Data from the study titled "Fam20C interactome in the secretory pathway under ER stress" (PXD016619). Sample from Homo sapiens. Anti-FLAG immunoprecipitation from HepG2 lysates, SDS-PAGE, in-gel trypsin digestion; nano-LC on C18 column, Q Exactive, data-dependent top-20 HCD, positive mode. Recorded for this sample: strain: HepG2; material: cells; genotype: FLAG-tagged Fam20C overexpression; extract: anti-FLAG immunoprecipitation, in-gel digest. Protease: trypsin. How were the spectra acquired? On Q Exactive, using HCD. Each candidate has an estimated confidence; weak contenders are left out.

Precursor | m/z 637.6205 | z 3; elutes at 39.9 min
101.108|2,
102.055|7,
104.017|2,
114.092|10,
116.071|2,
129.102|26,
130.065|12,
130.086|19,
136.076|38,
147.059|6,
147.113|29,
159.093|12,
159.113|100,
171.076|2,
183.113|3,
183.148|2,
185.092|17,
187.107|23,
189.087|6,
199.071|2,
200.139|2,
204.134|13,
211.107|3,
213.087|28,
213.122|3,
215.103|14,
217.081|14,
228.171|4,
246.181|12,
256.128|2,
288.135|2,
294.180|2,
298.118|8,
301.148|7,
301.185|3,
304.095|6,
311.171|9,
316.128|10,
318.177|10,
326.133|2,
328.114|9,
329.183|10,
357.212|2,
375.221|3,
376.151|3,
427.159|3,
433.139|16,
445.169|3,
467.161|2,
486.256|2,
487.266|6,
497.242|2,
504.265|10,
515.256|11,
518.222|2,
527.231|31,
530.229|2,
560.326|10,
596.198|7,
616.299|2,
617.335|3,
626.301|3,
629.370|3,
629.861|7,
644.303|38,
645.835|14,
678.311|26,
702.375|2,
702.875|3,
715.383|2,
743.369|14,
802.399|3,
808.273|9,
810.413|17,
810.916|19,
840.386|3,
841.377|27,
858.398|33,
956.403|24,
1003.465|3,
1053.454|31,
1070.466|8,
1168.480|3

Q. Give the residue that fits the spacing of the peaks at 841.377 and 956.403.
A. The gap amounts to 115.026; the matching residue is aspartate (D) at residue mass 115.027.

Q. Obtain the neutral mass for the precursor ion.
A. Result 1909.840 Da; calc: (m/z − 1.00728) × 3.

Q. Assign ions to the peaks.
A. 136.076 = imm. Y | 644.303 = b5 | 858.398 = b7 | 1053.454 = y8 | 527.231 = y8^2 | 147.113 = y1 | 213.087 = internal DP | 841.377 = y6 | 129.102 = y1-H2O | 678.311 = y5 | 956.403 = y7 | 187.107 = internal VD-CO | 130.086 = y1-NH3 | 185.092 = internal DP-CO | 433.139 = internal C(pam)EE | 743.369 = b6 | 215.103 = internal VD | 246.181 = y2 | 159.093 = imm. W | 515.256 = b4 | 329.183 = b3 | 504.265 = y4 | 316.128 = internal EW | 311.171 = b3-H2O | 328.114 = internal DPD | 298.118 = internal EW-H2O | 102.055 = imm. E | 596.198 = internal YC(pam)EE | 304.095 = internal C(pam)E | 487.266 = a4 | 228.171 = y2-H2O | 445.169 = internal EWE | 183.113 = b2-NH3 | 301.185 = a3 | 375.221 = y3 | 1168.480 = y9 | 376.151 = internal PDY | 427.159 = internal EWE-H2O | 840.386 = b7-H2O | 200.139 = b2 | 486.256 = y4-H2O | 357.212 = y3-H2O | 518.222 = y8-H2O^2 | 288.135 = internal EW-CO | 467.161 = internal YC(pam)E | 101.108 = a1

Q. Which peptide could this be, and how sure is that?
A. {"KAEWEVDPDYC(pam)EEVK": "90%"}

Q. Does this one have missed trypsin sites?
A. 1, located after K1.

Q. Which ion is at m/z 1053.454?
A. Ion y8 is the peak at m/z 1053.454: the last 8 residues (PDYCEEVK), charge 1+.